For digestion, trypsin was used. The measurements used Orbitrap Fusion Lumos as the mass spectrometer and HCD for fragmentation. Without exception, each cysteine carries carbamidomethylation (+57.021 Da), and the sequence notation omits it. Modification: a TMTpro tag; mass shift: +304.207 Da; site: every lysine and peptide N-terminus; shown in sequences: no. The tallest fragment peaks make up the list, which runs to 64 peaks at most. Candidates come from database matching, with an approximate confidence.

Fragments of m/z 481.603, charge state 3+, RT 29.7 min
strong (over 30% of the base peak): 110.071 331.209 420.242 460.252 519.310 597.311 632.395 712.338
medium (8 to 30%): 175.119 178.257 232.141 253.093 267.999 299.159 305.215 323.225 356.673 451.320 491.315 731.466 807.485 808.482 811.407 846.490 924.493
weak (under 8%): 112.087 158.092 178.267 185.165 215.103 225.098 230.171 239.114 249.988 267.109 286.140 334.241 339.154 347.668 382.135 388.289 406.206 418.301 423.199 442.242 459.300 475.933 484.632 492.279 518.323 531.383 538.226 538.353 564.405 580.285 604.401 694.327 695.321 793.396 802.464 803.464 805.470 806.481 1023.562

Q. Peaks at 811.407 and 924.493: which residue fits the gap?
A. The gap equals 113.086 and corresponds to leucine or isoleucine (L/I), which has a residue mass of 113.084.

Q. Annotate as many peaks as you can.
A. 175.119 (y1), 331.209 (y3), 460.252 (y4), 597.311 (y5), 299.159 (y5^2+), 712.338 (y6), 356.673 (y6^2+), 811.407 (y7), 406.206 (y7^2+), 924.493 (y8), 1023.562 (y9), 420.242 (b1), 519.310 (b2), 632.395 (b3), 731.466 (b4), 846.490 (b5), 492.279 (b6^2+), 158.092 (y1-17), 442.242 (y4-18), 580.285 (y5-17), 694.327 (y6-18), 347.668 (y6-18^2+), 793.396 (y7-18), 491.315 (a2), 604.401 (a3), 215.103 (int VD), 225.098 (int DH-28), 239.114 (int HE-28), 253.093 (int DH), 267.109 (int HE), 286.140 (int EGV), 382.135 (int DHE), 423.199 (int HEGV), 110.071 (imm(H)), 112.087 (imm(R-17)), 305.215 (cleaved tag)

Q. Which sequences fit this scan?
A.
- DVLVDHEGVR: 99%

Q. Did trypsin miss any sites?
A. No.